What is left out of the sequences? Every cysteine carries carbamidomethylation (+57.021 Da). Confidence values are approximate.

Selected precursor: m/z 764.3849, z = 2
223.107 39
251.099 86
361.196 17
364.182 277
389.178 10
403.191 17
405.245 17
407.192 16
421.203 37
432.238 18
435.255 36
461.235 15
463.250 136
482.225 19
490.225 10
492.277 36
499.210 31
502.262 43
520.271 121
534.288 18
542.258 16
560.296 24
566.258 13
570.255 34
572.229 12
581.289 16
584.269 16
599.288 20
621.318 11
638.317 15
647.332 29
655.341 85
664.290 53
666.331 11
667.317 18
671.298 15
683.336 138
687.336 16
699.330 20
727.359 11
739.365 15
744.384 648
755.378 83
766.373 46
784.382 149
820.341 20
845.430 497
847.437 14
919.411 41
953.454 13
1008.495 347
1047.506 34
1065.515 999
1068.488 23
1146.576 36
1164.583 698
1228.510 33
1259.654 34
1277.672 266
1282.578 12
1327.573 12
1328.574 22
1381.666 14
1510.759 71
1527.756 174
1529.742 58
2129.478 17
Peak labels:
432.24,y4
560.30,y5 +Q
647.33,y6 +S
744.38,y7 +P
845.43,y8 +T
1008.50,y9 +Y
1065.52,y10 +G
1164.58,y11 +V
1277.67,y12 +I
251.10,b2 +SY
364.18,b3 +I
463.25,b4 +V
520.27,b5 +G
683.34,b6 +Y
784.38,b7 +T
1282.58,b12
1381.67,b13 +V
727.36,y7-17
1047.51,y10-18
1146.58,y11-18
1259.65,y12-18
502.26,b5-18
766.37,b7-18
223.11,a2
435.26,a4
492.28,a5
655.34,a6
755.38,precursor-18^2
1527.76,precursor
421.20,internal VGYT
499.21,internal PSQAD
First choice: SYIVGYTPSQADVK, probability 0.99
Molecular formula: C69H106N16O23 | Precursor error: -4.2 ppm | Explained intensity: 87% | Backbone bonds with an ion: 11 of 13 | Source protein: Elongation factor 1-beta (PDIGIT_LOCUS971, A0A9W4U0U8) | Residues: 23-36 | Organism: Periconia digitata | Precursor neutral mass: 1526.755 Da | Residues whose order the peaks leave open: S1-Y2, A11-D12

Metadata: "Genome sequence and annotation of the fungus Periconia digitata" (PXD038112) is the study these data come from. The origin of the sample is Periconia digitata. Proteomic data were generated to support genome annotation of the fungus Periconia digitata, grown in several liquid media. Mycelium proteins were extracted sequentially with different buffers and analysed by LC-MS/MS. For digestion, trypsin was used. Run on timsTOF Pro.